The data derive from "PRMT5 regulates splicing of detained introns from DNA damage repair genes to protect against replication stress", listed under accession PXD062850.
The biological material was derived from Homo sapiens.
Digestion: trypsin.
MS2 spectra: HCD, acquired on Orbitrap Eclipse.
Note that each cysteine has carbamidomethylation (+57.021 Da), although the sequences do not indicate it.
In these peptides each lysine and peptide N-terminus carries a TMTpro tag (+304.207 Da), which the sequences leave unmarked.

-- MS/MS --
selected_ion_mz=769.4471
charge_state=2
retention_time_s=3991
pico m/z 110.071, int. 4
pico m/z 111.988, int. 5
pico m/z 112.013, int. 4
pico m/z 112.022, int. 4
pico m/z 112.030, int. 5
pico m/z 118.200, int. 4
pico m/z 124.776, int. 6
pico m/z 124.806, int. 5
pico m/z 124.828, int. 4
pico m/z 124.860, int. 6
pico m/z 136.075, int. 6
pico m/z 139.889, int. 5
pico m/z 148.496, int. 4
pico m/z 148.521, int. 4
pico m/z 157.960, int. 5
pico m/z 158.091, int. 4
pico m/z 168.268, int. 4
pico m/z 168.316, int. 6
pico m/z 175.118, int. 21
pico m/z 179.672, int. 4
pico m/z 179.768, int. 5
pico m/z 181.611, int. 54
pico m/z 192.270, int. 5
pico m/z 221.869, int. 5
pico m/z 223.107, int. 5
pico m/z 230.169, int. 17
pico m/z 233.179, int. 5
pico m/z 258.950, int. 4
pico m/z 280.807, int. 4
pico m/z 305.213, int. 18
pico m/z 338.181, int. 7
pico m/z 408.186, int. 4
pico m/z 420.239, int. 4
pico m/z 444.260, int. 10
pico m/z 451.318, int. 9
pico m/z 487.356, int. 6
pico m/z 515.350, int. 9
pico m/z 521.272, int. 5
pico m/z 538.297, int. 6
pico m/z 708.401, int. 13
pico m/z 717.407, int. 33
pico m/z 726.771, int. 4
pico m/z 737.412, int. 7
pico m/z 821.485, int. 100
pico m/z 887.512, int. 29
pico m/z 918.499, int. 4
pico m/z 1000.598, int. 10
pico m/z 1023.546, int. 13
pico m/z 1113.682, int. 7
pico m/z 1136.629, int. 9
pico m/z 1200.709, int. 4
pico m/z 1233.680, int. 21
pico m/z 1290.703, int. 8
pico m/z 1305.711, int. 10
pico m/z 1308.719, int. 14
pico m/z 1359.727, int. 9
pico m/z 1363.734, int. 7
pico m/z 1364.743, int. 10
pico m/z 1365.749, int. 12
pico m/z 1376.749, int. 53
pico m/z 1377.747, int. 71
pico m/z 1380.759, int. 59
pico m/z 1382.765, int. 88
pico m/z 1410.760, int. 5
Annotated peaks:
ion	m/z
y1 +R	175.118
y2 +Y	338.181
y4 +LS	538.297
y6 +GL	708.401
y7 +L	821.485
y9 +SD	1023.546
y10 +L	1136.629
b2 +PL	515.350
b4 +SD	717.407
b6 +LG	887.512
b7 +L	1000.598
b8 +L	1113.682
b9 +S	1200.709
y1-NH3	158.091
y3-NH3	408.186
y4-NH3	521.272
y8-H2O	918.499
a2	487.356
Y immonium	136.075
cleaved tag	305.213
Best hit: PLSDLGLLSYR
Confidence: low
Lower-ranked matches: PLSDLGLISYR - low